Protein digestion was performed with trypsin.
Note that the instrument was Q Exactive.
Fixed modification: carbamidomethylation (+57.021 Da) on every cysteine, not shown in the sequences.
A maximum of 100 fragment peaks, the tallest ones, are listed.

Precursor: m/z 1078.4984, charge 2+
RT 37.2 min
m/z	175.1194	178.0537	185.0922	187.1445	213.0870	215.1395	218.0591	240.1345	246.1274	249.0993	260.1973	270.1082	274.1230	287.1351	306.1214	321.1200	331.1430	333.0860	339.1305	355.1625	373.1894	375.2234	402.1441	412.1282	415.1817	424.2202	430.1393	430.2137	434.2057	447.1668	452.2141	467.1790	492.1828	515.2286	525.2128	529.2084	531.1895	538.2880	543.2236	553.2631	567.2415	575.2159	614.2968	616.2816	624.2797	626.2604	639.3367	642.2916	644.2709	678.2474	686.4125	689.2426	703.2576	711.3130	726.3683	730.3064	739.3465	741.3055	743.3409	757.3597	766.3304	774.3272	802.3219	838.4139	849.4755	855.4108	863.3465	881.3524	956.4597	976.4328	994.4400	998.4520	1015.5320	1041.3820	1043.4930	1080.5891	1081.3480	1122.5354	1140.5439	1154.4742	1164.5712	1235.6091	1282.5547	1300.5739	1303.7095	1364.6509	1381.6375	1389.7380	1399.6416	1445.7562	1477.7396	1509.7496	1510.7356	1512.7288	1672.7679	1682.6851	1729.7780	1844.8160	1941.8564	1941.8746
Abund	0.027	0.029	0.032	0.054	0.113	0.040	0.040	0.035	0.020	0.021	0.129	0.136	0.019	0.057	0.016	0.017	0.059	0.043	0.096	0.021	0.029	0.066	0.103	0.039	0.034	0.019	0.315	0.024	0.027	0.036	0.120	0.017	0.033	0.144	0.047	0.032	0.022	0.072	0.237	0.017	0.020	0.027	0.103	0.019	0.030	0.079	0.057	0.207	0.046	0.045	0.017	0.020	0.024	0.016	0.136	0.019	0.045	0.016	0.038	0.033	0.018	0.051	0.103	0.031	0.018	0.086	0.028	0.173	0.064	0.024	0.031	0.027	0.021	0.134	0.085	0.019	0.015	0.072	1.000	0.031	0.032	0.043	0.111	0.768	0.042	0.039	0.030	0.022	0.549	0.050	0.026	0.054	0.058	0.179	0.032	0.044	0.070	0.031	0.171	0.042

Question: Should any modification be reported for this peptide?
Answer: The answer is no.

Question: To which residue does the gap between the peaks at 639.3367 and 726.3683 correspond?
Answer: Gap: 87.0316 | Match: serine (S) | Residue mass: 87.0320

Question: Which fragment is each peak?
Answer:
185.0922 internal-PS
187.1445 a(2)
213.0870 internal-PD
215.1395 b(2)
218.0591 internal-GC
246.1274 internal-CI-CO
260.1973 y(2)
270.1082 internal-PDG
274.1230 internal-CI
331.1430 internal-GCI
333.0860 internal-DGC
373.1894 internal-CIV
375.2234 y(3)
415.1817 internal-PSTE
430.1393 internal-PDGC
430.2137 internal-GCIV
467.1790 internal-STYD
538.2880 y(4)
543.2236 internal-PDGCI
616.2816 a(6)
626.2604 b(6)-H2O
639.3367 y(5)
642.2916 internal-PDGCIV
644.2709 b(6)
726.3683 y(6)
739.3465 b(7)-H2O
757.3597 b(7)
838.4139 b(8)-H2O
855.4108 y(7)
956.4597 y(8)
998.4520 b(9)-H2O
1043.4930 y(9)
1122.5354 y(10)-H2O
1140.5439 y(10)
1282.5547 y(11)-H2O
1300.5739 y(11)
1381.6375 y(12)-H2O
1399.6416 y(12)
1512.7288 y(13)
1672.7679 y(14)
1729.7780 y(15)
1844.8160 y(16)
1941.8564 y(17)

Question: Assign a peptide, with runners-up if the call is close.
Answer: LTPDGCIVCPSTESTYDLK
Reliability: very high, 99%

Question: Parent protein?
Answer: Rieske domain-containing protein (LOC112283070, A0A2K1KEX8, Physcomitrium patens), residues 143 to 161.

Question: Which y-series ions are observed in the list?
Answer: y2, y3, y4, y5, y6, y7, y8, y9, y10, y11, y12, y13, y14, y15, y16 and y17.